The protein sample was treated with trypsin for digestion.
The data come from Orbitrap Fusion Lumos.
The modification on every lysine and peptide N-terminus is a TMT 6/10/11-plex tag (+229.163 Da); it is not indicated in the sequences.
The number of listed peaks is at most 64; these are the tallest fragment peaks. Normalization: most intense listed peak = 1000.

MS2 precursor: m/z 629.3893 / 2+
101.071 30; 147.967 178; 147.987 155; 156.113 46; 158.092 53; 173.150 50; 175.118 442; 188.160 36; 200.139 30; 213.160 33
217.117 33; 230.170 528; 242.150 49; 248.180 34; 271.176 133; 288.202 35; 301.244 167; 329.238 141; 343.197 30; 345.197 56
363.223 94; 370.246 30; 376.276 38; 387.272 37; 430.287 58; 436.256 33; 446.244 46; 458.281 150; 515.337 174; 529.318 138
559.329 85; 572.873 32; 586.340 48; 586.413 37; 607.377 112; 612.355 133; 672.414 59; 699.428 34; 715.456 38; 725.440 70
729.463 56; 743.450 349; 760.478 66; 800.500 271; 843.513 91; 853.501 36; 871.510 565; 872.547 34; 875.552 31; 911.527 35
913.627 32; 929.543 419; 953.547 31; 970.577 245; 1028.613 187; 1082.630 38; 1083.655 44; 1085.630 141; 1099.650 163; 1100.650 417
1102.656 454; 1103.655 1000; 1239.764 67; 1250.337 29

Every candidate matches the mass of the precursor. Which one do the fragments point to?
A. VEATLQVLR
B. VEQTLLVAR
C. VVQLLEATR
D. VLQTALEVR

Choice A (VEATLQVLR).

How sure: 99%
Interpreted peaks:
| m/z | ion |
|---|---|
| 101.071 | imm. Q |
| 158.092 | y1-NH3+ |
| 175.118 | y1+ |
| 213.160 | int(VL) |
| 230.170 | cleaved tag |
| 242.150 | int(LQ) |
| 271.176 | y2-NH3+ |
| 288.202 | y2+ |
| 301.244 | a1+ |
| 329.238 | b1+ |
| 343.197 | int(TLQ) |
| 370.246 | y3-NH3+ |
| 387.272 | y3+ |
| 430.287 | a2+ |
| 458.281 | b2+ |
| 529.318 | b3+ |
| 612.355 | b4-H2O+ |
| 715.456 | a5+ |
| 725.440 | b5-H2O+ |
| 729.463 | y6+ |
| 743.450 | b5+ |
| 800.500 | y7+ |
| 843.513 | a6+ |
| 853.501 | b6-H2O+ |
| 871.510 | b6+ |
| 911.527 | y8-H2O+ |
| 929.543 | y8+ |
| 953.547 | b7-NH3+ |
| 970.577 | b7+ |
| 1083.655 | b8+ |